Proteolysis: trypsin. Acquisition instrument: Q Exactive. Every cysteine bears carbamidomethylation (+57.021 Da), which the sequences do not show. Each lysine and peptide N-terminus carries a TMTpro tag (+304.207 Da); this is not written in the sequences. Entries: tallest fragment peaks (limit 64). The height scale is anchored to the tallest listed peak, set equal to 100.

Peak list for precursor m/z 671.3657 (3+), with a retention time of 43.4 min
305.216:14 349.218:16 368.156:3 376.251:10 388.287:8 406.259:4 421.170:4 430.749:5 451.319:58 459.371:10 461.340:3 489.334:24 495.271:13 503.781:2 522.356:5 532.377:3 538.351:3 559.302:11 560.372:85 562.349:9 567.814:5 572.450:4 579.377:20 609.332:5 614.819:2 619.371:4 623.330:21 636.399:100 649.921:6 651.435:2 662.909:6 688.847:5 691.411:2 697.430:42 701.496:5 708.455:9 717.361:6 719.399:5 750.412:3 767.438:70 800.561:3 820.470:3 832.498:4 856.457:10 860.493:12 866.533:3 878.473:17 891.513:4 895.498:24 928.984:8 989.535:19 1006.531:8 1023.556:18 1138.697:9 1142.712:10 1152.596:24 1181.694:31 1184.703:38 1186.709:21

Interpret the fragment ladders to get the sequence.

The precursor is at m/z 671.3657, its charge is 3+, and its neutral mass is 2011.075 Da.

Here is the y series, read from the C-terminus and starting from water plus a proton (19.018):
y1 451.319: +432.301 = K(+304.21)
y2 579.377: +128.058 = Q
y3 636.399: +57.022 = G
y4 767.438: +131.039 = M
y5 895.498: +128.060 = Q
y6 1023.556: +128.058 = Q
y7 1152.596: +129.040 = E
Last y ion to MH+: 859.49 = an unresolved gap

Starting from a proton (1.007), the b series reads from the N-terminus:
b1 376.251: +375.244 = A with the terminal +304.21
b2 489.334: +113.083 = L/I
b3 560.372: +71.038 = A
b4 697.430: +137.058 = H
b5 860.493: +163.063 = Y
b6 989.535: +129.042 = E

We match the spectrum to AIAHYEQQMGQK, calculated mass 2011.081 Da. The masses do not tell L from I, so that choice is not read from the ladders.

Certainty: near certain, 99%
Peak identities:
305.22 → whole tag
349.22 → b4++
376.25 → b1+
421.17 → internal YEQ
430.75 → b5++
451.32 → y1+
461.34 → a2+
489.33 → b2+
495.27 → b6++
532.38 → a3+
559.30 → b7++
560.37 → b3+
562.35 → y2-NH3+
579.38 → y2+
614.82 → b8-NH3++
619.37 → y3-NH3+
623.33 → b8++
636.40 → y3+
688.85 → b9++
697.43 → b4+
717.36 → b10++
750.41 → y4-NH3+
767.44 → y4+
832.50 → a5+
860.49 → b5+
878.47 → y5-NH3+
895.50 → y5+
989.54 → b6+
1006.53 → y6-NH3+
1023.56 → y6+
1152.60 → y7+